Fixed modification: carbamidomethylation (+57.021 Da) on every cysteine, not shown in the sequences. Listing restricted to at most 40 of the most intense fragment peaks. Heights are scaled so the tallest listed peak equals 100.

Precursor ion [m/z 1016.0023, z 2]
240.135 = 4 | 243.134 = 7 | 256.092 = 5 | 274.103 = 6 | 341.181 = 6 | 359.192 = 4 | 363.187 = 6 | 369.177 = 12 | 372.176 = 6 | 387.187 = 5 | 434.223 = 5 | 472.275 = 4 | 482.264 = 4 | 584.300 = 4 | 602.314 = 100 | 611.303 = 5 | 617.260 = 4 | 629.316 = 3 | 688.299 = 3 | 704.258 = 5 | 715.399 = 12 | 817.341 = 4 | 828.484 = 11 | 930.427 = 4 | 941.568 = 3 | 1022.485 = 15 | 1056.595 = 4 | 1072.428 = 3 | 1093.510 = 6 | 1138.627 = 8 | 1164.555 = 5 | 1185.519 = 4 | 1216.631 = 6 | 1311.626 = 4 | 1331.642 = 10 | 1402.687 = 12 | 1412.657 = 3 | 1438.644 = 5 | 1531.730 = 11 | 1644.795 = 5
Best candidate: EGSILEADCDILIPAASEK
Conf.: 99%
Modified residues: only the fixed ones | Formula: C86H143N21O33S | Calculated monoisotopic mass: 2029.9878 Da | Share of listed intensity explained: 75% | From protein: Glutamate dehydrogenase 1, mitochondrial (GLUD1, P00367) | Protein positions: 368-386 | Protein's organism: Homo sapiens | Order not fixed by the main ion series: E1-S3, P14-A15, S17-K19
Marked peaks:
y3 363.19
y4 434.22
y6 602.31
y7 715.40
y8 828.48
y9 941.57
y10 1056.60
y11 1216.63
y12 1331.64
y13 1402.69
y14 1531.73
y15 1644.80
b3 274.10
b4 387.19
b6 629.32
y6-H2O 584.30
b3-H2O 256.09
b4-H2O 369.18
b5-H2O 482.26
b6-H2O 611.30
b10-H2O 1072.43
b11-H2O 1185.52
a4 359.19
int PAA 240.14
int LE 243.13

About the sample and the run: Species: Homo sapiens. Conditions of this sample: run type: fraction series; strain: Hep3B; material: cells; health: hepatocellular carcinoma; method: Q Exactive, data-dependent LC-MS/MS; fraction: fraction 23. The spectra were recorded with HCD fragmentation.